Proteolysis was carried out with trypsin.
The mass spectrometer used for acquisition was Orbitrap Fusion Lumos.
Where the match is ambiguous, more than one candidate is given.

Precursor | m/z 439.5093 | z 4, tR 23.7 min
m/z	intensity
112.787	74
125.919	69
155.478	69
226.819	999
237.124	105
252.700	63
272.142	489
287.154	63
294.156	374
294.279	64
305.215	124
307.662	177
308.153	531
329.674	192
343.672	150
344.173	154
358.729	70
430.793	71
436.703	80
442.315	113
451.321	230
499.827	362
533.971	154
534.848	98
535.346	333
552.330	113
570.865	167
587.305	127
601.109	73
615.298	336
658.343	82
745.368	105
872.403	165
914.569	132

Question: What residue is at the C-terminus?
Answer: The residue is lysine (K).

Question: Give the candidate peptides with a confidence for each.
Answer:
#1 TYRGHAADK[TMTpro]K[TMTpro] [99%]

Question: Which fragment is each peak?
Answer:
| m/z | ion |
|---|---|
| 451.321 | y1 |
| 442.315 | y2++ |
| 499.827 | y3++ |
| 535.346 | y4++ |
| 570.865 | y5++ |
| 615.298 | b5 |
| 308.153 | b5++ |
| 343.672 | b6++ |
| 872.403 | b8 |
| 436.703 | b8++ |
| 237.124 | a2 |
| 587.305 | a5 |
| 305.215 | cleaved tag |